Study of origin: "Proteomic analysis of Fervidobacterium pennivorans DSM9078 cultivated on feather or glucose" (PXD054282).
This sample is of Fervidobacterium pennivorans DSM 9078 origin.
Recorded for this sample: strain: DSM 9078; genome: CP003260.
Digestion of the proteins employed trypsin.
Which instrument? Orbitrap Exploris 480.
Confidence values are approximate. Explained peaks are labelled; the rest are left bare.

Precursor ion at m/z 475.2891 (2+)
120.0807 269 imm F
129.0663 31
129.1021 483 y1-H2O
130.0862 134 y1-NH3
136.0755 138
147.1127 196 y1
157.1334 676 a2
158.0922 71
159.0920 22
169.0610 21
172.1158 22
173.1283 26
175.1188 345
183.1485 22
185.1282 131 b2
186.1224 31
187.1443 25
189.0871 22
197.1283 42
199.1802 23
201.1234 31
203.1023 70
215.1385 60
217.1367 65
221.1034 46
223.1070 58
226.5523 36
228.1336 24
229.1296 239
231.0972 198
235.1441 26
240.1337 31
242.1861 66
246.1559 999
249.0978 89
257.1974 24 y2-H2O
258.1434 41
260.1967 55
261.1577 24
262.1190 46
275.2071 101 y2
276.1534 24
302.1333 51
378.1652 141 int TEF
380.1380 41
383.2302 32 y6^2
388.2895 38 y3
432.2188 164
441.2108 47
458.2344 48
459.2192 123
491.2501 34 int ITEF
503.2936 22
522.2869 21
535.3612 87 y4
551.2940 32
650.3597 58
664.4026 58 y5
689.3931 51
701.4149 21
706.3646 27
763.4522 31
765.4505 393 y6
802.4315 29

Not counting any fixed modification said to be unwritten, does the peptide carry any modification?
None to report.

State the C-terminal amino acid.
Lysine (K).

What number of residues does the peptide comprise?
8 residues in total.

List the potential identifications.
AITEFLKK
How sure: 0.99

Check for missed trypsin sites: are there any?
Missed cleavage count: 1; located after K7.